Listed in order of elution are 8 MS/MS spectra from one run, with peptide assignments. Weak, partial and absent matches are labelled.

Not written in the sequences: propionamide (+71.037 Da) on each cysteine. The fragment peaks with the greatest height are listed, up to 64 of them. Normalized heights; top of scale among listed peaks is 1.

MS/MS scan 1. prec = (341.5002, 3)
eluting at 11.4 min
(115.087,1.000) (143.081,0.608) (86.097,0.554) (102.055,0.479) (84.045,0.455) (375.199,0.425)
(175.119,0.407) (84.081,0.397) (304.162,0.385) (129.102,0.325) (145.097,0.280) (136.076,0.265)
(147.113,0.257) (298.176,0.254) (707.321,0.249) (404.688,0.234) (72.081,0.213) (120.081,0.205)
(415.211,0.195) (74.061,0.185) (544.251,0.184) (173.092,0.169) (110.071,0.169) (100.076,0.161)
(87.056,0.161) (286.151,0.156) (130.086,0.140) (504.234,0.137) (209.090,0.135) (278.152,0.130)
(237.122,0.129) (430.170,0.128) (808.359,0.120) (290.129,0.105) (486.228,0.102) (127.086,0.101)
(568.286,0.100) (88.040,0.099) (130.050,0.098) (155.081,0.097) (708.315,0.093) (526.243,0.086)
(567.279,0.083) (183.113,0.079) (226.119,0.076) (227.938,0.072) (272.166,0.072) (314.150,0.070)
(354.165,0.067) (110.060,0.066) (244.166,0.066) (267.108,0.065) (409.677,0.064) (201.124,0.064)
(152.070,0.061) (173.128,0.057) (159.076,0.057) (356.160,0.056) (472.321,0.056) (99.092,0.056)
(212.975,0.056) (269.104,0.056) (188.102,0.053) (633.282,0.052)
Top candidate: AAATYEHMK picked at isotope +1
Posterior probability: 0.99
Interpreted peaks: 74.061 [y(1)(2+)]; 84.045 [Imm-E-18]; 84.081 [Imm-K-17]; 102.055 [Imm-E]; 110.071 [Imm-H]; 115.087 [a(2)]; 129.102 [y(1)-18]; 130.086 [y(1)-17]; 136.076 [Imm-Y]; 143.081 [b(2)]; 147.113 [y(1)]; 278.152 [y(2)]; 354.165 [y(5)(2+)]; 404.688 [y(6)(2+)]; 415.211 [y(3)]; 430.170 [int YEH]; 526.243 [y(4)-18]; 544.251 [y(4)]; 707.321 [y(5)]; 808.359 [y(6)]

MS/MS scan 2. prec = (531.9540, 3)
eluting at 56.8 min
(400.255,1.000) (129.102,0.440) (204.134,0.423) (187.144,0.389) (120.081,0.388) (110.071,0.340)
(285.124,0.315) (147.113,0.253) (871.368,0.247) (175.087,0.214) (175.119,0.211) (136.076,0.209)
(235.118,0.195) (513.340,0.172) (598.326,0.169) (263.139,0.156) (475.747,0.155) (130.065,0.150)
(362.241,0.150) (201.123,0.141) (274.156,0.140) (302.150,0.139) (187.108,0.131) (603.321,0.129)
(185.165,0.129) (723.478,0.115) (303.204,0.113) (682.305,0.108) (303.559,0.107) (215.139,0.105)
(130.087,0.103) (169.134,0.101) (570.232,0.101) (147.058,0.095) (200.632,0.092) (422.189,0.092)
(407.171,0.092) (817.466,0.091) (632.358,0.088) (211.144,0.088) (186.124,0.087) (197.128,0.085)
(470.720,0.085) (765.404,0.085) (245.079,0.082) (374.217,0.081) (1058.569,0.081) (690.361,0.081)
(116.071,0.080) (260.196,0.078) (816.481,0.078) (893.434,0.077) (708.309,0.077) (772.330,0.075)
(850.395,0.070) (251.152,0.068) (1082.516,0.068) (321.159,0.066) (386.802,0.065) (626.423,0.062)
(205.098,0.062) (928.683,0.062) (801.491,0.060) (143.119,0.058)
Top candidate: VW(ox)PHGDYPLIPVGK
Posterior probability: 0.70
Interpreted peaks: 110.071 [Imm-H]; 129.102 [y(1)-18]; 130.087 [y(1)-17]; 136.076 [Imm-Y]; 147.113 [y(1)]; 169.134 [int PV-28]; 186.124 [y(2)-18]; 187.108 [y(2)-17]; 197.128 [int PV]; 200.632 [y(4)(2+)]; 204.134 [y(2)]; 211.144 [int PL]; 235.118 [int PH]; 274.156 [a(2)]; 302.150 [b(2)]; 303.204 [y(3)]; 362.241 [y(7)(2+)]; 400.255 [y(4)]; 513.340 [y(5)]; 570.232 [int PHGDY]; 598.326 [y(11)(2+)]; 626.423 [y(6)]; 708.309 [b(6)]; 723.478 [y(7)]; 871.368 [b(7)]

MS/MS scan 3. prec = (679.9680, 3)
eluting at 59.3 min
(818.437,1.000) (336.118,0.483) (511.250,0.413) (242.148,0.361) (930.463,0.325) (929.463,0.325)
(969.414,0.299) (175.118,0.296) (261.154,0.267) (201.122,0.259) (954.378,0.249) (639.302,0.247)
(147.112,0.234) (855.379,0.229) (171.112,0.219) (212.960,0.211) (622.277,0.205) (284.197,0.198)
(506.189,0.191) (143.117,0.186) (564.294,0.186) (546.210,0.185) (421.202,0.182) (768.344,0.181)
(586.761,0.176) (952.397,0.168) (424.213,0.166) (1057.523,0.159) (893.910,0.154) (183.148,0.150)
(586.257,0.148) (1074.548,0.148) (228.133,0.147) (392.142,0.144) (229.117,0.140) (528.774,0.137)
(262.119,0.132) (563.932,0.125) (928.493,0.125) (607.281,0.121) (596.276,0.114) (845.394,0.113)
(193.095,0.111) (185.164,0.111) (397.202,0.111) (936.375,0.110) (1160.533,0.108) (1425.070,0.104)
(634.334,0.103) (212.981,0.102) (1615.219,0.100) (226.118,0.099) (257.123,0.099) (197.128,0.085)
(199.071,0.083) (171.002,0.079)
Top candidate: YGDINFEDLNSEQSYNK picked at isotope +2
Posterior probability: 0.99
Interpreted peaks: 147.112 [y(1)]; 193.095 [a(2)]; 261.154 [y(2)]; 336.118 [b(3)]; 392.142 [int FED]; 424.213 [y(3)]; 506.189 [int NFED]; 511.250 [y(4)]; 546.210 [b(5)-17]; 622.277 [y(5)-17]; 639.302 [y(5)]; 768.344 [y(6)]; 855.379 [y(7)]; 936.375 [b(8)-18]; 952.397 [y(8)-17]; 954.378 [b(8)]; 969.414 [y(8)]

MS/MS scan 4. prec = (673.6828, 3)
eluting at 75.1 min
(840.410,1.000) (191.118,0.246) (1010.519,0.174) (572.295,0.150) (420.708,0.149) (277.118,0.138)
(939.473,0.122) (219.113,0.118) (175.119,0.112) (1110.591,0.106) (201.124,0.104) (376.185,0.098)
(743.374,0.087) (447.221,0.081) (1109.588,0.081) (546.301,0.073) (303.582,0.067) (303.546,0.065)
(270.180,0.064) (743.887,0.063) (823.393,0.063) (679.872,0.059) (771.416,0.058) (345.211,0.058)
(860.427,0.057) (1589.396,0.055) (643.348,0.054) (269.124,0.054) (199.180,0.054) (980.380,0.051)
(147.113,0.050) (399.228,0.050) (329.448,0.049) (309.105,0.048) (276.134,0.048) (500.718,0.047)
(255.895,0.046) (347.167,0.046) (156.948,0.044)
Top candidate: AFQSVFEVVAVPGNPYHR picked at isotope +2
Posterior probability: 0.90
Interpreted peaks: 175.119 [y(1)]; 191.118 [a(2)]; 219.113 [b(2)]; 269.124 [int PGN]; 270.180 [int VVA]; 276.134 [int FQ]; 277.118 [int FE]; 347.167 [b(3)]; 376.185 [int VFE]; 420.708 [y(7)(2+)]; 572.295 [y(4)]; 823.393 [y(7)-17]; 840.410 [y(7)]; 939.473 [y(8)]; 1010.519 [y(9)]; 1109.588 [y(10)]; 1110.591 [y(10)+i]

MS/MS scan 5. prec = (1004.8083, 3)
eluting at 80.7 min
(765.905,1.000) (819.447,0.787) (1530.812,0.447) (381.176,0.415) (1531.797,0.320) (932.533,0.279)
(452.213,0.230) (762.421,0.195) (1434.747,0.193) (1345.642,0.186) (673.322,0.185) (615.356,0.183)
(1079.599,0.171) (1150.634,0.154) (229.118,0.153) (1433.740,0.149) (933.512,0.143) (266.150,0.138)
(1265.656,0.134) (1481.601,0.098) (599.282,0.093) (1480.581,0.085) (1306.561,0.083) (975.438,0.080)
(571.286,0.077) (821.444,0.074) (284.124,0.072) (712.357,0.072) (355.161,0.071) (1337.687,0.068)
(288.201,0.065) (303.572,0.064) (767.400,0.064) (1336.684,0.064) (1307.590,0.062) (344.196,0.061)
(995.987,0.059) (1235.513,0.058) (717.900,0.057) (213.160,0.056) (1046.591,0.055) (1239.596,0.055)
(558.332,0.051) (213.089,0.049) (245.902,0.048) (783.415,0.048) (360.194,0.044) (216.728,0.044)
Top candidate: IVM(ox)VGDGATDMEACPPADAFIGFGGNVIR picked at isotope +2
Posterior probability: 0.95
Other contenders: IVMVGDGATDM(ox)EACPPADAFIGFGGNVIR picked at isotope +2 0.05
Localization is not certain.
Interpreted peaks for the first candidate: 213.160 [b(2)]; 266.150 [int PPA]; 284.124 [int PAD]; 288.201 [y(2)]; 355.161 [int PADA]; 360.194 [b(3)]; 381.176 [int PPAD]; 452.213 [int PPADA]; 558.332 [y(5)]; 599.282 [int PPADAF]; 615.356 [y(6)]; 762.421 [y(7)]; 765.905 [y(15)(2+)]; 819.447 [y(8)]; 932.533 [y(9)]; 975.438 [b(10)]; 1079.599 [y(10)]; 1150.634 [y(11)]; 1235.513 [b(12)]; 1265.656 [y(12)]; 1306.561 [b(13)]; 1336.684 [y(13)]; 1337.687 [y(13)+i]; 1433.740 [y(14)]; 1434.747 [y(14)+i]; 1530.812 [y(15)]

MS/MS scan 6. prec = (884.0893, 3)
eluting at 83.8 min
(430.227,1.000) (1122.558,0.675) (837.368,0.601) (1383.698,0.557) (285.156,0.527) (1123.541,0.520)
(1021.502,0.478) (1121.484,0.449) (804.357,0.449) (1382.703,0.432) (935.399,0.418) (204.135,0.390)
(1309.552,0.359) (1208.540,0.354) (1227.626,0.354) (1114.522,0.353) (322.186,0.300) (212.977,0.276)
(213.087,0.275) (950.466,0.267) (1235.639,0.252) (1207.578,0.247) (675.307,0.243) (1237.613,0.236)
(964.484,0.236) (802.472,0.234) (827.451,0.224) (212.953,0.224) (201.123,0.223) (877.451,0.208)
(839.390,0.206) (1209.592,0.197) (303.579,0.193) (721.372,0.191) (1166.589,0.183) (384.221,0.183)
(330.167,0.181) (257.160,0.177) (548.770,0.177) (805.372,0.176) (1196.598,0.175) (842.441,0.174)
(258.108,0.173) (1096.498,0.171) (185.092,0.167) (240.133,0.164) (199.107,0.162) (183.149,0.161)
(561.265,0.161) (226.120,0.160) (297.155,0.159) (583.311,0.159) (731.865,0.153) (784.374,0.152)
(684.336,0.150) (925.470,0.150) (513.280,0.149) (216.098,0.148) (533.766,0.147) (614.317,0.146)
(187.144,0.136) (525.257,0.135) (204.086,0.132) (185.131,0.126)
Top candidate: LDKPSGNSVSEIITSWMENMPEGK picked at isotope +1
Posterior probability: 0.90
Interpreted peaks: 201.123 [a(2)]; 204.135 [y(2)]; 330.167 [int SEI]; 430.227 [y(4)]; 548.770 [b(11)-18(2+)]; 561.265 [y(5)]; 614.317 [b(12)(2+)]; 675.307 [y(6)]; 721.372 [b(14)(2+)]; 804.357 [y(7)]; 935.399 [y(8)]; 1114.522 [b(11)]; 1121.484 [y(9)]; 1209.592 [b(12)-18]; 1227.626 [b(12)]; 1309.552 [y(11)]

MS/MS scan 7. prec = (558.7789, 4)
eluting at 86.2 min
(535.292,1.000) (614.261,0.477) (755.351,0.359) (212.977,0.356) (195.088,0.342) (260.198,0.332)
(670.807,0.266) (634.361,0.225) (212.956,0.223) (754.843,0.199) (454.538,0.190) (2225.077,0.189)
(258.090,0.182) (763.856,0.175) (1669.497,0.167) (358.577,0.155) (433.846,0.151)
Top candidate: GHFQNTEFHELVSAVGSMLK picked at isotope +1
Posterior probability: 0.90
Interpreted peaks: 195.088 [b(2)]; 260.198 [y(2)]; 535.292 [y(5)]; 614.261 [b(10)(2+)]; 634.361 [y(6)]; 670.807 [b(11)(2+)]; 763.856 [b(13)(2+)]

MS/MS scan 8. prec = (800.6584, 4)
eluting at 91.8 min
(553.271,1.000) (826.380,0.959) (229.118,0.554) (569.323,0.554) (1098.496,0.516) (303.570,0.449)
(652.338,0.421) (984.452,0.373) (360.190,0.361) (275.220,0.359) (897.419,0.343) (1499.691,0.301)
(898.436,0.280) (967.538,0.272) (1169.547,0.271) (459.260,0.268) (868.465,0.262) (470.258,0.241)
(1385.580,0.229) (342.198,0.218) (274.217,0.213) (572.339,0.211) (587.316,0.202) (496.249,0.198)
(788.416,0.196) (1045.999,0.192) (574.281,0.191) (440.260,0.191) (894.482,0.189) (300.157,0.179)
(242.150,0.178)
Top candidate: DILQVLADVFGAPVYVIDTANSACVGSAYR picked at isotope +1
Posterior probability: 0.90
Interpreted peaks: 229.118 [b(2)]; 242.150 [int LQ]; 342.198 [b(3)]; 360.190 [int PVY]; 459.260 [int PVYV]; 470.258 [b(4)]; 496.249 [y(4)]; 553.271 [y(5)]; 569.323 [b(5)]; 572.339 [int PVYVI]; 652.338 [y(6)]; 826.380 [y(7)]; 868.465 [b(8)]; 897.419 [y(8)]; 967.538 [b(9)]; 984.452 [y(9)]; 1098.496 [y(10)]; 1169.547 [y(11)]

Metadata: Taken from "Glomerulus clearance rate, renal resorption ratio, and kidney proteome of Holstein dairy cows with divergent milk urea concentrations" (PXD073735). The sample was prepared from Bos taurus. The sample: strain: German Holstein; material: kidney cortex and medulla; medium: total mixed ration, 15% crude protein. The digestion used trypsin. Acquisition instrument: Q Exactive HF.